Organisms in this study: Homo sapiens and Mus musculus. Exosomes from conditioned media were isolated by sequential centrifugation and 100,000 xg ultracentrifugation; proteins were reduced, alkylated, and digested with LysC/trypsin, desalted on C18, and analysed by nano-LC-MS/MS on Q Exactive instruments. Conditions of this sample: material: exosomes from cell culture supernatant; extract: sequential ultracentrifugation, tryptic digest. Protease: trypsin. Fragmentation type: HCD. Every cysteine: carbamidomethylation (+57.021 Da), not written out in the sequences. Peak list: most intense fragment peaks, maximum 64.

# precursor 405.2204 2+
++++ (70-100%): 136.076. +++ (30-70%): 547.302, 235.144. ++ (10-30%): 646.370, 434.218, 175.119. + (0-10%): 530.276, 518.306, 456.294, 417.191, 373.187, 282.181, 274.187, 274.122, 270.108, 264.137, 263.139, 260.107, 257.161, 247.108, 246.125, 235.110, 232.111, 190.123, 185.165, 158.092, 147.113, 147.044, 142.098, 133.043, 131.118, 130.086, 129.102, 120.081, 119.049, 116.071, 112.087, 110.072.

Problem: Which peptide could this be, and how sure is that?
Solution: YVRAGFP, probability 85%

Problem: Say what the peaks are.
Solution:
116.071 y1 +P
646.370 y6
263.139 b2 +YV
547.302 b5 +RAG
373.187 y4-18
530.276 b5-17
235.144 a2
112.087 imm(R-17)
120.081 imm(F)
136.076 imm(Y)

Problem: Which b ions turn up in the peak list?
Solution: b2 and b5.

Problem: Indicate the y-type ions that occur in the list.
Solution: y1 and y6.

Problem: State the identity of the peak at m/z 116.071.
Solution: The ion y1 accounts for m/z 116.071: the last residue (P), charge 1+.